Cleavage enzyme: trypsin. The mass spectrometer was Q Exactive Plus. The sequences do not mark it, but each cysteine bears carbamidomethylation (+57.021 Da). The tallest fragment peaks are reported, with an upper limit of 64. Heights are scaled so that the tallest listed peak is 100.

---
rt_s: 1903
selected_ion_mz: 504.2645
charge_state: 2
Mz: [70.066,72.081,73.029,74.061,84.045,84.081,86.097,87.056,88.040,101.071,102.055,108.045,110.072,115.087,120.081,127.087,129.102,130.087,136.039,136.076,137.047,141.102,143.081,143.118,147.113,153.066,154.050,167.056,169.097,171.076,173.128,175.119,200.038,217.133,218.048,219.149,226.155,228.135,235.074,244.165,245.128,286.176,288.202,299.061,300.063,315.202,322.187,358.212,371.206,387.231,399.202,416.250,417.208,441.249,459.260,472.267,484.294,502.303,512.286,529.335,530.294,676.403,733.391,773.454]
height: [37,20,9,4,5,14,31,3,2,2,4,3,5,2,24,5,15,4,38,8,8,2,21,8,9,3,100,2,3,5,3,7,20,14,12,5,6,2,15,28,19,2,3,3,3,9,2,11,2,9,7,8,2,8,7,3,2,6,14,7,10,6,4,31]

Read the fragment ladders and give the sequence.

The precursor at m/z 504.2645 with charge 2+ has a neutral mass of 1006.514 Da.

Beginning at water plus a proton (19.018), read the y ions from the C-terminus:
y1 147.113: +128.095 = K
y2 244.165: +97.052 = P
y3 315.202: +71.037 = A
y4 416.250: +101.048 = T
y5 529.335: +113.085 = L/I
y6 676.403: +147.068 = F
y7 773.454: +97.051 = P
Last y ion to MH+: 234.07 = perhaps M(+15.99) + S (order unknown)

Reading, N- to C-terminus: <gap 234.07>PFLTAPK (unresolved stretches are given as masses). Read L as L or I.

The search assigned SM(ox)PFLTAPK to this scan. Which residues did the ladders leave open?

SM(ox) accounts for the 234.07 gap (calc. 234.067).
Peptide mass: 1006.516 Da (calculated).

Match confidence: very strong
Peak annotations: y1 147.113, y2 244.165, y3 315.202, y4 416.250, y5 529.335, y6 676.403, y7 773.454, y7^2+ 387.231, b2 235.074, y1-18 129.102, y1-17 130.087, y2-18 226.155, b2-64 171.076, precursor-64^2+ 472.267, int LTA 286.176, int PFL 358.212, int PFLT 459.260, int PFLTA 530.294, immonium P 70.066, immonium T 74.061, immonium K-17 84.081, immonium L/I 86.097, immonium F 120.081